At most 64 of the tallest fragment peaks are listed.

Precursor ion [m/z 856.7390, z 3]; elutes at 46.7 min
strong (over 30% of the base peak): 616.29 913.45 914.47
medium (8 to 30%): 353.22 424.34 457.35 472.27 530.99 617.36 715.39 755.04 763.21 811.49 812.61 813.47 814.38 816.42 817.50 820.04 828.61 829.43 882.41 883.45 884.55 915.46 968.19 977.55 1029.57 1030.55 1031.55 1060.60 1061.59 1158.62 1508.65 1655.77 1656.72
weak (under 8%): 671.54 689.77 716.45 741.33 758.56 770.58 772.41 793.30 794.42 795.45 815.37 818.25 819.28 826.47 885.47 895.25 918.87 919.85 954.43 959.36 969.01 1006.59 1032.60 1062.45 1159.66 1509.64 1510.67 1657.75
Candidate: LKEAIDSQEC[Carbamidomethyl]NGYFPTVGSPEAR
Assignment confidence: strong
Next best: nothing close
Modified residues: carbamidomethylation on C10 | Elemental formula: C110H170N30O39S | Theoretical neutral mass: 2567.1962 Da | Intensity explained: 54% | Bonds covered: 6 of 22 | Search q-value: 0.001 | Precursor neutral mass: 2567.195 Da | Order not shown by the fragments: L1-Y13, G18-S19, P20-R23
Fragment matches:
353.22: b3-H2O
424.34: b4-H2O
457.35: y9(2+)
472.27: y4
530.99: y10(2+)
616.29: y6
617.36: y6 M+1
715.39: y7
716.45: y7 M+1
755.04: b13(2+)
816.42: y8
817.50: y8 M+1
828.61: b14(2+)
913.45: y9
914.47: y9 M+1
968.19: b17-H2O(2+)
1060.60: y10
1061.59: y10 M+1
1508.65: b13
1509.64: b13 M+1
1655.77: b14
1656.72: b14 M+1

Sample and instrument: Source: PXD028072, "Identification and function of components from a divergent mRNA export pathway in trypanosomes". Organism: Trypanosoma cruzi Dm28c. The sample: strain: Dm28c; treatment: pull-down bait TcSub2. The enzyme used for digestion was trypsin. Instrument of acquisition: LTQ Orbitrap XL ETD. The fragment scans are low resolution (about ±0.5 m/z).